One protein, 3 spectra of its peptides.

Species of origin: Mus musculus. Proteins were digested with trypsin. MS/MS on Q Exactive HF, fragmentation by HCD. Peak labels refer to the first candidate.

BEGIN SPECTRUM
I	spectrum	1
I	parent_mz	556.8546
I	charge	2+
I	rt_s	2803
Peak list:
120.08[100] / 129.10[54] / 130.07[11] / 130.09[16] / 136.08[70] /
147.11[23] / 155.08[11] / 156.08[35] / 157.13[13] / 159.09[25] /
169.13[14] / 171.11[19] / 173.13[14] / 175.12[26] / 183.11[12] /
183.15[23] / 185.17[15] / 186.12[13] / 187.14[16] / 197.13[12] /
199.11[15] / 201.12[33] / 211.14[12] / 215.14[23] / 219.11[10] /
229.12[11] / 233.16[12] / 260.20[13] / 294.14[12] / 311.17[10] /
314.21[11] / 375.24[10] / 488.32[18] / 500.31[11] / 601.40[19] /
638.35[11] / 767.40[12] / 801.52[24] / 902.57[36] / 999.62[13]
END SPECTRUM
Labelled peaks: 175.12 = y1 +R; 375.24 = y3 +LS; 488.32 = y4 +I; 601.40 = y5 +L; 801.52 = y7 +SL; 902.57 = y8 +T; 999.62 = y9 +P; 500.31 = y9++; 211.14 = b2 +IP; 183.15 = a2; 314.21 = int SLL
Top candidate: IPTSLLILSR (99%)

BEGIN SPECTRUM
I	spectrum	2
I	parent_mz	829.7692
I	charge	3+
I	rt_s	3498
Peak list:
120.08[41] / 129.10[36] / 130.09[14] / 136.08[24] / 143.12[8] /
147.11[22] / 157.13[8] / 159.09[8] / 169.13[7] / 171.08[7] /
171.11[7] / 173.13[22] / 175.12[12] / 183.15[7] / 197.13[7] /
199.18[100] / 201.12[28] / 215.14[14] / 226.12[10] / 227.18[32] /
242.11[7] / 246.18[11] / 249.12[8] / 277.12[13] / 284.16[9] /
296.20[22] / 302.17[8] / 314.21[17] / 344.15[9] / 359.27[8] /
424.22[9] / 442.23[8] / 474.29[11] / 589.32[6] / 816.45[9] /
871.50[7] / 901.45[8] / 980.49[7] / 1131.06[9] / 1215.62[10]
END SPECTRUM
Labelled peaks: 147.11 = y1 +K; 246.18 = y2 +V; 359.27 = y3 +L; 474.29 = y4 +D; 589.32 = y5 +D; 816.45 = y7 +NI; 1215.62 = y11; 901.45 = y16++; 980.49 = y18++ +SA; 1131.06 = y21++ +SLT; 227.18 = b2 +LI; 314.21 = b3 +S; 129.10 = y1-H2O; 130.09 = y1-NH3; 296.20 = b3-H2O; 199.18 = a2; 173.13 = int IS-CO; 197.13 = int LT-H2O; 201.12 = int IS; 215.14 = int LT; 284.16 = int SLT-H2O; 302.17 = int SLT; 344.15 = int LDD
Top candidate: LISLTSALDDN(+0.98)KDGNINIDDLVK (85%)

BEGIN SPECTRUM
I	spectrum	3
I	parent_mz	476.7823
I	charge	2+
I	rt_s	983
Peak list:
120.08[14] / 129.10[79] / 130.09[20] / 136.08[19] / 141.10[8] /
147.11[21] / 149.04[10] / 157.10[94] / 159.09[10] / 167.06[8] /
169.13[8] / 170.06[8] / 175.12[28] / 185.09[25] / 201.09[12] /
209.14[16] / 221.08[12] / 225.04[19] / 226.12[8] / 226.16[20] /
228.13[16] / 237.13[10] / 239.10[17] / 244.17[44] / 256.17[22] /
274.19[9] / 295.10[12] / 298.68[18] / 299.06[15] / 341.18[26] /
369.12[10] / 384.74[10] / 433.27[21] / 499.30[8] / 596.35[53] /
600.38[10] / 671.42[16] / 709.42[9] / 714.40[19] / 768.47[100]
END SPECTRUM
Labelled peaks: 175.12 = y1 +R; 274.19 = y2 +V; 600.38 = y5 +QVV; 671.42 = y6 +A; 768.47 = y7 +P; 384.74 = y7++; 433.27 = y8++ +P; 185.09 = b2 +SP; 157.10 = a2
Top candidate: SPPAQVVVR (99%)

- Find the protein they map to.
  Mitochondrial proton/calcium exchanger protein (Letm1, Q9Z2I0).

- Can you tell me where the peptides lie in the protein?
  SPPAQVVVR (141-149), IPTSLLILSR (409-418), LISLTSALDDNKDGNINIDDLVK (667-689).

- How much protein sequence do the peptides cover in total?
  Together they cover 42 out of 738 residues (6%).